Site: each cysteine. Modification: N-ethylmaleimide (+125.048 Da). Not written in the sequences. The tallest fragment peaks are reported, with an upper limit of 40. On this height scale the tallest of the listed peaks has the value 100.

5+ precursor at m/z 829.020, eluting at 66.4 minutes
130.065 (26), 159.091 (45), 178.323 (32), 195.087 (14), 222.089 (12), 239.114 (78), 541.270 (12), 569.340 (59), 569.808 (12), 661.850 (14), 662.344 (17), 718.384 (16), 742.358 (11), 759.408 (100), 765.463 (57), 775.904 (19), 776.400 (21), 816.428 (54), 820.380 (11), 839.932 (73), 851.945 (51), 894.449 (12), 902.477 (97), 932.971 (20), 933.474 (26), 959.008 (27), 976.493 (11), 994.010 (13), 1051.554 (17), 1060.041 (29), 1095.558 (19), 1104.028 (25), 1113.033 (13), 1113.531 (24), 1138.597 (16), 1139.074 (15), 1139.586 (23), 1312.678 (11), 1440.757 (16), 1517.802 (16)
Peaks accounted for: 159.091 -> imm(W), 239.114 -> b(2), 569.340 -> y(5), 569.808 -> b(10)^2, 661.850 -> b(12)^2, 718.384 -> b(13)^2, 742.358 -> b(20)^3, 759.408 -> y(15)^2, 765.463 -> y(7), 775.904 -> b(14)^2, 776.400 -> b(14)^2 iso1, 816.428 -> y(16)^2, 839.932 -> b(15)^2, 851.945 -> y(17)^2, 902.477 -> y(18)^2, 932.971 -> b(16)^2, 933.474 -> b(16)^2 iso1, 959.008 -> y(19)^2, 976.493 -> b(17)^2, 994.010 -> y(20)-NH3^2, 1060.041 -> y(21)^2, 1095.558 -> y(22)^2, 1104.028 -> b(20)-H2O^2, 1113.033 -> b(20)^2, 1113.531 -> b(20)^2 iso1, 1138.597 -> b(10), 1139.074 -> y(23)^2, 1139.586 -> y(23)^2 iso1, 1517.802 -> y(15)
Best candidate: THPLRPYSVSPSLDQWSADSLTANPTASTSAHPVPPSLR
P(correct): 0.90
Modified residues: none | Elemental formula: C182H282N52O59 | Explained intensity: 85% | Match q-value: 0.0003 | Taxon: Rhodotorula toruloides

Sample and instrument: Organisms in this study: Yarrowia lipolytica and Rhodotorula toruloides. Sample details: strain: IFO0880; material: cells; method: label-free data-dependent acquisition, Orbitrap Fusion Lumos. The protease used was trypsin. Fragmented by HCD.